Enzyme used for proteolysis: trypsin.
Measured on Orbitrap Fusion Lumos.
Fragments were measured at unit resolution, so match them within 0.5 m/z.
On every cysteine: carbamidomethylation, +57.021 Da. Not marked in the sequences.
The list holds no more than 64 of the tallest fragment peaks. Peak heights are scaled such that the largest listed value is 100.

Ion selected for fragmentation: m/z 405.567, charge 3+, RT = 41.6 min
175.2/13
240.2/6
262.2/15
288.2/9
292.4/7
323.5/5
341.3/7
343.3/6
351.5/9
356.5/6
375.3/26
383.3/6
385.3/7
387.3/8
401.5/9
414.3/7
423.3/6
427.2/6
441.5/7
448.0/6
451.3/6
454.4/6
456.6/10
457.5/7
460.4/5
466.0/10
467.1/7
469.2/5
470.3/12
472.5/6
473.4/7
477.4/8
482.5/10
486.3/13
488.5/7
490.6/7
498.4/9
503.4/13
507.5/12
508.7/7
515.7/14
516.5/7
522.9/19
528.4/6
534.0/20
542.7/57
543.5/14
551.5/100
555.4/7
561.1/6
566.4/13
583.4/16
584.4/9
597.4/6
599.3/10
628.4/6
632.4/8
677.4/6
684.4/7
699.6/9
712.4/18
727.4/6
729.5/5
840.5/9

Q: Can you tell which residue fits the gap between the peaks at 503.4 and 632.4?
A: The observed gap, 129.0, agrees with the residue mass of glutamate (E), 129.0.

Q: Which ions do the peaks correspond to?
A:
551.5 y9++
542.7 y9-H2O++
375.3 y3
712.4 b6
583.4 b5
262.2 y2
486.3 y4-NH3
175.2 y1
503.4 y4
566.4 b5-NH3
840.5 b7
632.4 y5
477.4 b8++
341.3 b3
292.4 b5++
454.4 b4

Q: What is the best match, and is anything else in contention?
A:
#1 IARLEEQLSR: very strong

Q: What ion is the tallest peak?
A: Assignment for m/z 551.5: y9++, i.e. the last 9 residues (ARLEEQLSR), charge 2+.

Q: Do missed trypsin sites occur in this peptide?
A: 1, after R3.